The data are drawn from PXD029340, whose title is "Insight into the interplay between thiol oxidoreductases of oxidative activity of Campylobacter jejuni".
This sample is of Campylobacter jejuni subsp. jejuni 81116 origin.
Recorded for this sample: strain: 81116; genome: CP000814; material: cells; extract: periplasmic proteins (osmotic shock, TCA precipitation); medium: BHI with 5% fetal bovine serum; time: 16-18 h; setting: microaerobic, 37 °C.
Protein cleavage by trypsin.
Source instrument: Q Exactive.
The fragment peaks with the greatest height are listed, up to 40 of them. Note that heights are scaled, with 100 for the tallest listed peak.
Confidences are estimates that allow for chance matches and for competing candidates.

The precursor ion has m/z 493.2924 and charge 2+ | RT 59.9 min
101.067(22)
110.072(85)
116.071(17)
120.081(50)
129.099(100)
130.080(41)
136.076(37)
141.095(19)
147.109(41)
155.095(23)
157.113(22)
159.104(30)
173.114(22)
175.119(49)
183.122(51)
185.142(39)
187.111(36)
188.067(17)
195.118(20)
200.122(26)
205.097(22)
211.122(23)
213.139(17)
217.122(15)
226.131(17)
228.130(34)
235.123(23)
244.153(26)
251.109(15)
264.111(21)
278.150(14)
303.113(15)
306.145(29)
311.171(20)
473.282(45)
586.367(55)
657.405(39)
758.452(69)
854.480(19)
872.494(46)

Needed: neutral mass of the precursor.
Computed: 984.570 Da. Method: (m/z − 1.00728) × 2.

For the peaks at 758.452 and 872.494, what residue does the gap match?
Measured gap 114.042 versus residue mass 114.043: a match to asparagine (N).

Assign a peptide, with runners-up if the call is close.
INTAINALR, firm, 99%

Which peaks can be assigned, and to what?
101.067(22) [?]
110.072(85) [?]
116.071(17) [?]
120.081(50) [?]
129.099(100) [?]
130.080(41) [?]
136.076(37) [?]
141.095(19) [?]
147.109(41) [?]
155.095(23) [?]
157.113(22) [?]
159.104(30) [?]
173.114(22) [?]
175.119(49) [y1]
183.122(51) [?]
185.142(39) [?]
187.111(36) [?]
188.067(17) [?]
195.118(20) [?]
200.122(26) [?]
205.097(22) [?]
211.122(23) [?]
213.139(17) [?]
217.122(15) [?]
226.131(17) [?]
228.130(34) [?]
235.123(23) [?]
244.153(26) [?]
251.109(15) [?]
264.111(21) [?]
278.150(14) [?]
303.113(15) [?]
306.145(29) [?]
311.171(20) [b3-H2O]
473.282(45) [y4]
586.367(55) [y5]
657.405(39) [y6]
758.452(69) [y7]
854.480(19) [y8-H2O]
872.494(46) [y8]

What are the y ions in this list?
y1, y4, y5, y6, y7 and y8.

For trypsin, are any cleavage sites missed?
No.

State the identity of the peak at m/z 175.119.
m/z 175.119 corresponds to y1, i.e. the last residue (R), charge 1+.

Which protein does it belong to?
Large ribosomal subunit protein uL29 (rpmC, A8FP13), residues 53 to 61.